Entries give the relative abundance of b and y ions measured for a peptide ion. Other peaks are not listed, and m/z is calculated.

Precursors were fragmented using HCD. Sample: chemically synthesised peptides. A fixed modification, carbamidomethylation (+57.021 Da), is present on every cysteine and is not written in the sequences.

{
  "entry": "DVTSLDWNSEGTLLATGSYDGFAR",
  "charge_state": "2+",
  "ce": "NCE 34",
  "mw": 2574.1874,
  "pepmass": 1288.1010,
  "data": {"450.246": [100.0, "y4"], "1044.474": [57.5, "y10"], "1157.559": [48.5, "y11"], "973.437": [44.7, "y9"], "215.103": [36.8, "b2"], "872.390": [34.0, "y8"], "1428.712": [32.4, "y14"], "175.119": [27.7, "y1"], "316.150": [27.6, "b3"], "1644.786": [27.0, "y16"], "1270.643": [26.3, "y12"], "1557.754": [16.0, "y15"], "631.293": [10.2, "b6"], "1758.829": [10.0, "y17"], "817.373": [8.8, "b7"], "1944.909": [8.6, "y18"], "1371.690": [8.1, "y13"], "565.273": [6.3, "y5"], "246.156": [5.8, "y2"]}
}

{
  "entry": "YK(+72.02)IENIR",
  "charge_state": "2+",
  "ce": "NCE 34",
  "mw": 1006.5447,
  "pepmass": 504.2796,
  "data": {"644.373": [100.0, "y5"], "844.489": [31.4, "y6"], "531.289": [30.2, "y4"], "364.187": [16.6, "b2"], "175.119": [13.5, "y1"], "402.246": [9.7, "y3"], "422.748": [4.6, "y6(2+)"], "288.203": [2.8, "y2"], "477.271": [1.8, "b3"]}
}

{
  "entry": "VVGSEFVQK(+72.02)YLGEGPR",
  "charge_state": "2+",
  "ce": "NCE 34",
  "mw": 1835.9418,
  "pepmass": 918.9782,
  "data": {"1119.579": [100.0, "y9"], "1218.648": [60.3, "y10"], "791.399": [59.9, "y13(2+)"], "791.405": [59.9, "y7"], "991.521": [52.5, "y8"], "1365.716": [50.6, "y11"], "515.257": [44.2, "y5"], "329.193": [36.4, "y3"], "1638.812": [33.9, "y14"], "628.341": [26.5, "y6"], "199.144": [18.8, "b2"], "1494.759": [14.6, "y12"], "619.309": [10.7, "b6"], "175.119": [10.4, "y1"], "256.166": [7.1, "b3"], "458.236": [6.0, "y4"], "272.172": [4.7, "y2"], "472.240": [4.2, "b5"], "343.198": [4.1, "b4"], "1581.791": [4.0, "y13"], "718.377": [3.1, "b7"], "846.436": [2.9, "b8"], "560.293": [2.2, "y9(2+)"], "1046.552": [1.6, "b9"], "1209.615": [1.3, "b10"]}
}

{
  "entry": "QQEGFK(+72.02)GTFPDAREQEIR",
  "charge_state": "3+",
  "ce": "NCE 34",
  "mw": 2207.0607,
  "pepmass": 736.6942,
  "data": {"709.855": [100.0, "y12(2+)"], "451.246": [93.0, "y7(2+)"], "911.958": [48.3, "y15(2+)"], "288.203": [47.1, "y2"], "809.913": [47.0, "y13(2+)"], "976.479": [43.2, "y16(2+)"], "175.119": [21.2, "y1"], "557.286": [16.5, "y9(2+)"], "630.820": [13.4, "y10(2+)"], "883.447": [12.5, "y14(2+)"], "901.485": [11.0, "y7"], "681.344": [10.7, "y11(2+)"], "257.124": [8.6, "b2"], "545.304": [5.8, "y4"], "1040.508": [3.4, "y17(2+)"], "386.167": [2.7, "b3"], "674.347": [2.5, "y5"], "508.760": [2.3, "y8(2+)"], "417.246": [1.4, "y3"]}
}

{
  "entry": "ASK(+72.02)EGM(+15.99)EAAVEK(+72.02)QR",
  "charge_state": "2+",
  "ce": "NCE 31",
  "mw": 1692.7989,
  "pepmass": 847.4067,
  "data": {"632.336": [100.0, "y4"], "802.442": [83.1, "y6"], "873.479": [66.9, "y7"], "731.405": [59.7, "y5"], "1206.578": [45.8, "y10"], "1002.521": [43.0, "y8"], "503.294": [39.9, "y3"], "359.193": [29.5, "b3"], "175.119": [29.0, "y1"], "303.178": [27.7, "y2"], "1335.621": [27.7, "y11"], "1149.557": [17.0, "y9"], "488.235": [11.6, "b4"], "545.257": [10.9, "b5"], "692.292": [8.6, "b6"], "1535.737": [6.2, "y12"], "575.282": [5.6, "y9(2+)"], "1062.477": [4.0, "b10"], "768.372": [3.8, "y12(2+)"], "963.409": [2.2, "b9"], "159.076": [1.5, "b2"], "821.335": [0.7, "b7"]}
}

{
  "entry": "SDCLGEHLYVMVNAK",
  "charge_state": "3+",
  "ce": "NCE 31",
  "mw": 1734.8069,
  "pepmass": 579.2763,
  "data": {"630.824": [100.0, "y11(2+)"], "203.066": [92.5, "b2"], "767.381": [82.6, "y13(2+)"], "824.433": [82.2, "y7"], "661.370": [79.2, "y6"], "332.193": [76.6, "y3"], "562.302": [73.3, "y5"], "363.097": [66.6, "b3"], "147.113": [62.0, "y1"], "537.792": [57.8, "y9(2+)"], "687.366": [51.5, "y12(2+)"], "937.518": [50.5, "y8"], "218.150": [42.4, "y2"], "431.261": [37.5, "y4"], "824.895": [23.1, "y14(2+)"], "1074.576": [19.2, "y9"], "1260.641": [11.0, "y11"], "912.388": [9.8, "b8"], "799.304": [9.3, "b7"], "602.313": [7.0, "y10(2+)"], "1203.619": [6.5, "y10"], "331.189": [2.9, "y6(2+)"], "533.202": [2.9, "b5"], "476.181": [2.3, "b4"], "1075.451": [2.3, "b9"], "456.698": [1.9, "b8(2+)"], "1174.520": [1.8, "b10"], "795.358": [1.2, "b14(2+)"], "400.156": [1.2, "b7(2+)"], "653.284": [0.8, "b11(2+)"], "662.245": [0.7, "b6"], "281.655": [0.3, "y5(2+)"]}
}

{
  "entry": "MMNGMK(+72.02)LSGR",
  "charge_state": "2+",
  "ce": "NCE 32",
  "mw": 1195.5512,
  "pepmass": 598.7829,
  "data": {"934.477": [100.0, "y8"], "820.435": [55.7, "y7"], "632.373": [45.0, "y5"], "432.257": [36.4, "y4"], "319.172": [35.6, "y3"], "263.088": [26.3, "b2"], "1065.518": [21.4, "y9"], "763.413": [16.3, "y6"], "232.140": [12.5, "y2"], "175.119": [10.9, "y1"], "434.153": [7.9, "b4"], "377.131": [5.8, "b3"], "467.742": [5.6, "y8(2+)"], "382.210": [4.3, "y6(2+)"], "316.690": [3.9, "y5(2+)"], "533.263": [3.4, "y9(2+)"], "410.721": [2.4, "y7(2+)"], "565.193": [1.1, "b5"], "765.309": [0.5, "b6"], "439.700": [0.1, "b7(2+)"]}
}

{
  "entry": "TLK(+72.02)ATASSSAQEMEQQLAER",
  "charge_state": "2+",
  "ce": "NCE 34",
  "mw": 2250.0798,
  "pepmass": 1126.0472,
  "data": {"1593.717": [100.0, "y14"], "415.255": [89.6, "b3"], "1419.653": [73.8, "y12"], "1506.685": [72.4, "y13"], "1004.483": [67.6, "y8"], "1507.694": [66.7, "b14"], "175.119": [64.2, "y1"], "1664.754": [58.7, "y15"], "1765.802": [54.6, "y16"], "375.199": [50.9, "y3"], "1332.621": [49.2, "y11"], "744.400": [48.8, "y6"], "1261.584": [46.1, "y10"], "1836.839": [38.0, "y17"], "873.442": [37.7, "y7"], "304.162": [32.9, "y2"], "1133.526": [32.4, "y9"], "616.341": [28.4, "y5"], "488.283": [27.1, "y4"], "745.409": [20.9, "b7"], "486.292": [20.5, "b4"], "215.139": [19.0, "b2"]}
}

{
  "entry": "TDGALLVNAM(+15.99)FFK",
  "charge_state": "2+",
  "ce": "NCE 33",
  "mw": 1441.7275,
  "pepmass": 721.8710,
  "data": {"274.103": [100.0, "b3"], "872.433": [65.0, "y7"], "345.140": [61.4, "b4"], "985.518": [50.0, "y8"], "217.082": [43.8, "b2"], "773.365": [41.6, "y6"], "147.113": [33.3, "y1"], "458.225": [23.7, "b5"], "441.250": [20.6, "y3"], "294.181": [16.7, "y2"], "588.285": [15.8, "y4"], "659.322": [15.5, "y5"], "1226.660": [7.8, "y11"], "571.309": [6.5, "b6"]}
}

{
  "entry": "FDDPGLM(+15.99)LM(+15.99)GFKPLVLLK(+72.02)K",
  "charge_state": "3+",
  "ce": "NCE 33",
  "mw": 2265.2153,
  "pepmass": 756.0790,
  "data": {"347.229": [100.0, "y2"], "882.602": [80.4, "y7"], "263.103": [68.6, "b2"], "378.130": [60.3, "b3"], "147.113": [48.4, "y1"], "460.313": [43.7, "y3"], "945.054": [40.9, "y16(2+)"], "573.397": [36.0, "y4"], "441.805": [29.3, "y7(2+)"], "672.465": [24.7, "y5"], "1214.787": [23.8, "y10"], "1693.833": [23.8, "b15"], "811.475": [19.2, "y13(2+)"], "896.527": [19.1, "y15(2+)"], "737.957": [17.0, "y12(2+)"], "1002.567": [13.5, "y17(2+)"], "960.504": [13.4, "b17(2+)"], "1010.697": [12.9, "y8"], "607.897": [10.1, "y10(2+)"], "505.852": [9.4, "y8(2+)"]}
}

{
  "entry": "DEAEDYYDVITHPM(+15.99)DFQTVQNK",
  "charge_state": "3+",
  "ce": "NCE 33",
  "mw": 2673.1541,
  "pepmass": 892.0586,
  "data": {"245.077": [100.0, "b2"], "316.114": [46.7, "b3"], "1223.573": [21.4, "y10"], "261.156": [19.7, "y2"], "976.465": [14.2, "y16(2+)"], "389.214": [11.3, "y3"], "589.330": [7.2, "y5"], "147.113": [6.7, "y1"], "864.457": [6.5, "y7"], "894.933": [6.5, "y15(2+)"], "488.283": [5.6, "y4"], "837.419": [5.6, "y14(2+)"], "560.183": [4.8, "b5"], "731.343": [4.7, "y12(2+)"], "1461.679": [4.4, "y12"], "979.484": [4.3, "y8"], "1115.510": [4.3, "y18(2+)"], "787.885": [4.0, "y13(2+)"], "445.157": [3.8, "b4"], "1057.996": [2.9, "y17(2+)"], "1360.631": [2.6, "y11"], "612.290": [2.6, "y10(2+)"], "680.819": [2.5, "y11(2+)"], "1207.510": [2.5, "b20(2+)"], "717.389": [2.3, "y6"], "1180.031": [2.2, "y19(2+)"]}
}

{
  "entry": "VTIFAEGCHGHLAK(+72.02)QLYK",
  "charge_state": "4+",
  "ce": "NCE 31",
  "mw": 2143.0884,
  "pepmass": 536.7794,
  "data": {"147.113": [100.0, "y1"], "201.123": [44.5, "b2"], "310.176": [21.3, "y2"], "314.207": [13.4, "b3"], "251.150": [12.4, "y5(3+)"], "610.970": [10.8, "y15(3+)"], "822.472": [10.3, "y6"], "1072.615": [8.6, "y8"], "551.319": [8.5, "y4"], "1129.636": [7.3, "y9"], "423.260": [6.4, "y3"], "742.377": [6.3, "y12(2+)"], "751.435": [6.0, "y5"], "565.322": [5.0, "y9(2+)"], "212.134": [3.8, "y3(2+)"], "495.254": [3.1, "y12(3+)"], "358.210": [1.9, "y8(3+)"], "718.377": [1.8, "b7"], "1015.467": [1.5, "b9"], "682.347": [1.3, "y17(3+)"], "917.967": [0.6, "b16(2+)"]}
}

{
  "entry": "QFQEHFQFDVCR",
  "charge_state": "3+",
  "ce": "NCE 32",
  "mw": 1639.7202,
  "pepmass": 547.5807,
  "data": {"175.119": [100.0, "y1"], "434.218": [75.5, "y3"], "549.245": [72.5, "y4"], "696.313": [71.2, "y5"], "335.150": [52.1, "y2"], "824.372": [47.6, "y6"], "971.440": [40.6, "y7"], "276.134": [32.4, "b2"], "554.753": [26.6, "y8(2+)"], "486.224": [22.7, "y7(2+)"], "168.078": [19.0, "y2(2+)"], "683.304": [14.7, "y10(2+)"], "275.126": [13.0, "y4(2+)"], "473.214": [7.4, "b7(2+)"], "404.193": [7.3, "b3"], "756.838": [7.1, "y11(2+)"], "348.660": [6.9, "y5(2+)"], "619.275": [6.2, "y9(2+)"], "817.363": [4.4, "b6"], "670.294": [4.0, "b5"], "217.613": [3.9, "y3(2+)"], "1108.499": [3.7, "y8"], "1207.517": [1.2, "b9"]}
}